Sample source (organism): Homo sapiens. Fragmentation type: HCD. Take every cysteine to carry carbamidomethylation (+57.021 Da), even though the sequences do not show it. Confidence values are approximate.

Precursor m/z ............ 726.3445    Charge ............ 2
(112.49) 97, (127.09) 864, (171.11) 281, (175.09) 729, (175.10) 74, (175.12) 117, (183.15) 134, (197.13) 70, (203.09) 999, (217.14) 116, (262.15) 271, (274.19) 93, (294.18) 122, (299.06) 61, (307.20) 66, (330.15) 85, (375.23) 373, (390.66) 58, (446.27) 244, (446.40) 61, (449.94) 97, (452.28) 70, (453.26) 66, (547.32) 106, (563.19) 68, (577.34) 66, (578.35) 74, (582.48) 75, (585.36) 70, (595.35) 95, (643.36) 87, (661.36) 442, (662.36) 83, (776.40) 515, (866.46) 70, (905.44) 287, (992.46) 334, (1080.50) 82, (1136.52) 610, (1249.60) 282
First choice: AMLGSSEDNTALSR
P(correct): 0.99
Close rivals: none in contention
Monoisotopic mass: 1450.6722 Da | Share of listed intensity explained: 66% | Bonds covered: 11 of 13 | Source protein: Sorting nexin-1 (SNX1, Q13596) | Location: 352-365
Ions assigned: 171.11 is int. LG, 175.09 is a2, 175.12 is y1, 203.09 is b2, 262.15 is y2, 375.23 is y3, 446.27 is y4, 547.32 is y5, 661.36 is y6, 776.40 is y7, 905.44 is y8, 992.46 is y9, 1136.52 is y11, 1249.60 is y12